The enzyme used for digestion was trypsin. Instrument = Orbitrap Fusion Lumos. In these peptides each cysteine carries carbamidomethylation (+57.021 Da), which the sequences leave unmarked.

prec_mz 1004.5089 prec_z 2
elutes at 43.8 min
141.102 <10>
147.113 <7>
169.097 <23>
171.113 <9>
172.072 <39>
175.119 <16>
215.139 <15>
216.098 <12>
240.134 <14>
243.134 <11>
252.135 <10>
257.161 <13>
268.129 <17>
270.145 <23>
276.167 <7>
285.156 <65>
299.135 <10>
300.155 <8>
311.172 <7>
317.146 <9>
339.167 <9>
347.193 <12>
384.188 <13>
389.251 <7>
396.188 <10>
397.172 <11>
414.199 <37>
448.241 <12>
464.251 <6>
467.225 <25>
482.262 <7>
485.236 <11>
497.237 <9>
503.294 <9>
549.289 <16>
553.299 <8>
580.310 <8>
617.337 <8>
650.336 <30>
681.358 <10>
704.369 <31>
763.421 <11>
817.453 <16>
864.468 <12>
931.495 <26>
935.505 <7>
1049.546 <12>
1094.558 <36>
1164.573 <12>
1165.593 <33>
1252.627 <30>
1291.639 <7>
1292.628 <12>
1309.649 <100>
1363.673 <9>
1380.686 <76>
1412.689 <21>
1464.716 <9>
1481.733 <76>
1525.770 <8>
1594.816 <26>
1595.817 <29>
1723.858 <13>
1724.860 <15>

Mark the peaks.
y12 1309.649, y14 1481.733, y13 1380.686, b3 285.156, b2 172.072, b4 414.199, y9 1094.558, y10 1165.593, y6 704.369, y11 1252.627, y15 isotope 1595.817, y15 1594.816, y8 931.495, b3-NH3 268.129, y7 817.453, y1 175.119, y16 isotope 1724.860, int. LT 215.139, y16 1723.858, a3 257.161, int. AGS 216.098, y12-NH3 1292.628, int. LE 243.134, b4-NH3 397.172, b7-H2O 681.358, b4-H2O 396.188, y4 503.294, int. GL 171.113, int. TAGS 317.146, y14-NH3 1464.716, int. GLE 300.155, y5 617.337, y3 389.251, y12-H2O 1291.639, y2 276.167

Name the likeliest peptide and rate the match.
{"NGLELTAGSAYNLSNNLTR": 0.99}

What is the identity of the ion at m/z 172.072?
The peak at m/z 172.072 is assigned to b2, which represents the first 2 residues (NG), charge 1+.

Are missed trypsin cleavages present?
No, none.